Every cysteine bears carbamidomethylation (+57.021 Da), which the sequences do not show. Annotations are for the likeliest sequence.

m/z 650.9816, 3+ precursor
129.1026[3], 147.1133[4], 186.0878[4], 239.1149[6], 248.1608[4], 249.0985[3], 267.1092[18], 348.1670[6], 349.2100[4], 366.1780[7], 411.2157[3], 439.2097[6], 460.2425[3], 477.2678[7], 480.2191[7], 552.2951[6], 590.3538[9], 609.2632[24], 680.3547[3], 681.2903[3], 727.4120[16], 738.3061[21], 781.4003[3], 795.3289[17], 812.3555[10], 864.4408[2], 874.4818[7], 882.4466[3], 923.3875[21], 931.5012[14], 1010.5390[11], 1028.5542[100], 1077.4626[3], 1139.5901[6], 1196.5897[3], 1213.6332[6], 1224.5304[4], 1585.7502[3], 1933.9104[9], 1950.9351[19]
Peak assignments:
* 129.10 = y1-18
* 147.11 = y1
* 186.09 = internal GQ
* 239.11 = a2
* 248.16 = y2
* 249.10 = b2-18
* 267.11 = b2
* 348.17 = b3-18
* 349.21 = y3
* 366.18 = b3
* 439.21 = internal PGFH
* 460.24 = y4-17
* 477.27 = y4
* 480.22 = b4
* 552.30 = internal PGFHI
* 590.35 = y5
* 609.26 = b5
* 680.35 = internal PGFHIQ
* 727.41 = y6
* 738.31 = b6
* 795.33 = b7
* 874.48 = y7
* 923.39 = b8
* 931.50 = y8
* 1010.54 = y9-18
* 1028.55 = y9
* 1077.46 = b10
* 1139.59 = y10-17
* 1213.63 = y11
* 1224.53 = b11
* 1585.75 = y14
* 1950.94 = parent
Matches: {"HEVNEEGQPGFHIQTTK": "99%"}
Calculated monoisotopic mass: 1949.9232 Da; Precursor mass error: -0.1 ppm; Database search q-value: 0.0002; Source protein: Caprin homolog (LOC113508429, A0A7E5X247); Observed mass: 1949.923 Da; Residues the ladder does not order: H1-E2

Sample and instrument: The study covers Spodoptera frugiperda and Trichoplusia ni. The sample: strain: High Five; material: cells; extract: tryptic peptides, high pH reversed-phase prefractionated; method: MaxQuant Andromeda peak list, HCD FTMS. Digest: trypsin. Multiply charged fragments may be listed at their singly charged m/z, since the data were charge-deconvoluted.